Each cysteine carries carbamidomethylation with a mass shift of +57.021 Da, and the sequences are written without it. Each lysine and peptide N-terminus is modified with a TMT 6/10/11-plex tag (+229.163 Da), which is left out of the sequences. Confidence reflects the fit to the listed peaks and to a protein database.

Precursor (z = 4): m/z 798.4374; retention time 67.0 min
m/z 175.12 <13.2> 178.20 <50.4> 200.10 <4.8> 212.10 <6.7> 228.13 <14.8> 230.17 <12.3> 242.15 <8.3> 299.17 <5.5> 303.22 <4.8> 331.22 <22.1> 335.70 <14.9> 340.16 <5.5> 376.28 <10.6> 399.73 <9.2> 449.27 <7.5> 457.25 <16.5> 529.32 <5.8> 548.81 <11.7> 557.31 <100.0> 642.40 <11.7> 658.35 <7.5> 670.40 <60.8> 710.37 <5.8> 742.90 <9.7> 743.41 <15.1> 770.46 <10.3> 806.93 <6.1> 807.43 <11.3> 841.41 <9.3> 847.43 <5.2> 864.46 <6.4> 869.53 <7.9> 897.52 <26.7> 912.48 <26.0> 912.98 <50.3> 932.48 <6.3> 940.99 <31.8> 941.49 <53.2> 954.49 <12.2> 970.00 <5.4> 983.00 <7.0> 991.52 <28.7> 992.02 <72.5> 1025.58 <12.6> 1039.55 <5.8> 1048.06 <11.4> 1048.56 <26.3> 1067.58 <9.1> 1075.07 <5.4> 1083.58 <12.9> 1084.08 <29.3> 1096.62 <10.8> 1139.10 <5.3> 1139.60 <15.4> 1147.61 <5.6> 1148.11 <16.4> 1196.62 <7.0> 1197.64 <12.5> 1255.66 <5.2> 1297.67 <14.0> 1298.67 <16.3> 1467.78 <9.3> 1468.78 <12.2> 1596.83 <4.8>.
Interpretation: TPEIQVQALTGPNQGITEILMNRPNAR
Confidence in the match: 99%
Not ruled out: none in contention
Modifications: only the fixed ones; Theoretical neutral mass: 3189.7131 Da; Precursor mass error: +2.3 ppm; Share of listed intensity explained: 75%; Backbone bonds with an ion: 13 of 26; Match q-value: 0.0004; Precursor neutral mass: 3189.720 Da
Fragment annotation:
y1	175.12
y4	457.25
y13++	742.90
y14++	806.93
y16++	912.48
y17++	940.99
y18++	991.52
y19++	1048.06
y20++	1083.58
y21++	1147.61
b1	331.22
b3	557.31
b4	670.40
b6	897.52
b7	1025.58
b8	1096.62
y6-NH3	710.37
y7-NH3	841.41
y8-NH3	954.49
y9-NH3	1067.58
y10-NH3	1196.62
y11-NH3	1297.67
y13-NH3	1467.78
y17-NH3++	932.48
y18-NH3++	983.00
y19-NH3++	1039.55
y20-NH3++	1075.07
y21-NH3++	1139.10
a1	303.22
a3	529.32
a4	642.40
a6	869.53
internal QA	200.10
internal PN	212.10
internal QV	228.13
internal IQ	242.15
internal VQA	299.17
internal PNQ	340.16
intact tag	230.17
y13++ isotope	743.41
y14++ isotope	807.43
y16++ isotope	912.98
y17++ isotope	941.49
y19++ isotope	1048.56
y20++ isotope	1084.08
y11-NH3 isotope	1298.67
y13-NH3 isotope	1468.78

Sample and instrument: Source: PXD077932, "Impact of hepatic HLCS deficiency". The sample analysed here came from Mus musculus. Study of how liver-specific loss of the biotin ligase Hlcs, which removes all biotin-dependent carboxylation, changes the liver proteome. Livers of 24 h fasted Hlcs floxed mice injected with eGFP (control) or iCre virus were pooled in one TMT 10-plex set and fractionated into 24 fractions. Recorded for this sample: run type: fraction series; material: liver; genotype: Hlcs floxed; time: 24 h fasted; tmt mix: eGFP-injected control and iCre-injected Hlcs liver knockout; fraction: 8. Proteolysis was carried out with trypsin. These are HCD spectra acquired on Orbitrap Fusion Lumos.